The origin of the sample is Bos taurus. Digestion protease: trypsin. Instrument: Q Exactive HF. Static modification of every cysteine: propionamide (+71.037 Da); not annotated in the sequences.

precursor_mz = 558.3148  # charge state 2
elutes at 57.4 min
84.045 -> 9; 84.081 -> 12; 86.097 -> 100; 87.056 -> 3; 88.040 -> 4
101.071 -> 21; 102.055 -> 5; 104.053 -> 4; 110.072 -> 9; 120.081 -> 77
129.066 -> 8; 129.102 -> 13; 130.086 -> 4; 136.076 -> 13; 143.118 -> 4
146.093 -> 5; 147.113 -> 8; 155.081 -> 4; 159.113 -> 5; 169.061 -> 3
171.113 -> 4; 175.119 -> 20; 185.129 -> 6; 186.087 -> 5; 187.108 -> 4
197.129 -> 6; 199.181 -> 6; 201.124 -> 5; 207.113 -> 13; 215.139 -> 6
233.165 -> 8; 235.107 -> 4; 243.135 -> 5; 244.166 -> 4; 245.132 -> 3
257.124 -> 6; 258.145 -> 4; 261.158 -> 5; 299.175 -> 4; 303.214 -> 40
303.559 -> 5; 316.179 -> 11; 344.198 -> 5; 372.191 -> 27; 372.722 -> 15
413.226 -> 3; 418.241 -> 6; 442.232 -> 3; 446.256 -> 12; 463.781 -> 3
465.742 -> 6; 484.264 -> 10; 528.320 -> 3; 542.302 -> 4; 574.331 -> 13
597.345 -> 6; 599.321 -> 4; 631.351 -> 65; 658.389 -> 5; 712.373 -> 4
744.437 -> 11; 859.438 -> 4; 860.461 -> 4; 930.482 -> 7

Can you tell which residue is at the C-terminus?
Residue: arginine (R).

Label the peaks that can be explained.
y1+ +R 175.119 | y2+ +K 303.214 | y3+ +D 418.241 | y5+ +GV 574.331 | y6+ +G 631.351 | y6++ 316.179 | y7+ +L 744.437 | y7++ 372.722 | y8++ +F 446.256 | b3+ +(pyro)-QIF 372.191 | b5+ +LG 542.302 | b6+ +G 599.321 | b2-H2O+ 207.113 | a1+ 84.045 | a2+ 197.129 | a3+ 344.198 | internal-LG-CO 143.118 | internal-LG 171.113 | internal-IF-CO 233.165 | internal-IF 261.158 | immonium K-NH3 84.081 | immonium L/I 86.097 | immonium D 88.040 | immonium Q 101.071 | immonium F 120.081

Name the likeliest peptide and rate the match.
(pyro)-QIFLGGVDKR (confidence 0.99)
Apparently also in the isolation window: AGQQGLSVAFDLATHR/3 at m/z 557.62, with b2+ 129.066 | b3+ 257.124 | y3+ 413.226 | y4+ 484.264 | y5+ 597.345 | y6+ 712.373 | y7+ 859.438 | y8+ 930.482